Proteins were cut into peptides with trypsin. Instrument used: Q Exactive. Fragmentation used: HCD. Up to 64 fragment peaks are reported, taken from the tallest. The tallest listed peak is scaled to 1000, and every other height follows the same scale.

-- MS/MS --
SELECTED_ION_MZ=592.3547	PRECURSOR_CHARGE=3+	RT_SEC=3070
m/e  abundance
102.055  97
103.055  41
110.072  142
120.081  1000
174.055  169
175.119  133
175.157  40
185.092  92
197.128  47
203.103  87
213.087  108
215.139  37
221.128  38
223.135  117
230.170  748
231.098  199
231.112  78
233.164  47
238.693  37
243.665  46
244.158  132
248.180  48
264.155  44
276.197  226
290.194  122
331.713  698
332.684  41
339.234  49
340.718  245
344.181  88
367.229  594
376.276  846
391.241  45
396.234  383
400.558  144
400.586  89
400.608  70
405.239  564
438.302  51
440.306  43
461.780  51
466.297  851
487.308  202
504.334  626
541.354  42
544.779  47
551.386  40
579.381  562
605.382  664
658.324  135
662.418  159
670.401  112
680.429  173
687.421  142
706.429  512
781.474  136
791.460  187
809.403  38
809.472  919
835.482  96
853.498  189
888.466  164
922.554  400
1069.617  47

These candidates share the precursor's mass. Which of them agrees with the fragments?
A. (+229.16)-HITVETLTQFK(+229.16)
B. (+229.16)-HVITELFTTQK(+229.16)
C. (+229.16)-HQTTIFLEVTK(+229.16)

B. Matched b and y ions: 6 for A, 16 for B and 2 for C.

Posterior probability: 99%
Assigned peaks:
* 376.276 = y1
* 504.334 = y2
* 605.382 = y3
* 706.429 = y4
* 853.498 = y5
* 367.229 = b1
* 466.297 = b2
* 579.381 = b3
* 290.194 = b3^2
* 680.429 = b4
* 340.718 = b4^2
* 809.472 = b5
* 405.239 = b5^2
* 922.554 = b6
* 461.780 = b6^2
* 1069.617 = b7
* 487.308 = y2-NH3
* 244.158 = y2-NH3^2
* 835.482 = y5-H2O
* 662.418 = b4-H2O
* 331.713 = b4-H2O^2
* 791.460 = b5-H2O
* 396.234 = b5-H2O^2
* 339.234 = a1
* 438.302 = a2
* 551.386 = a3
* 781.474 = a5
* 185.092 = internal TT-H2O
* 197.128 = internal IT-H2O
* 203.103 = internal TT
* 213.087 = internal TE-H2O
* 215.139 = internal IT
* 231.098 = internal TE
* 344.181 = internal ITE
* 102.055 = immonium E
* 110.072 = immonium H
* 120.081 = immonium F
* 230.170 = cleaved tag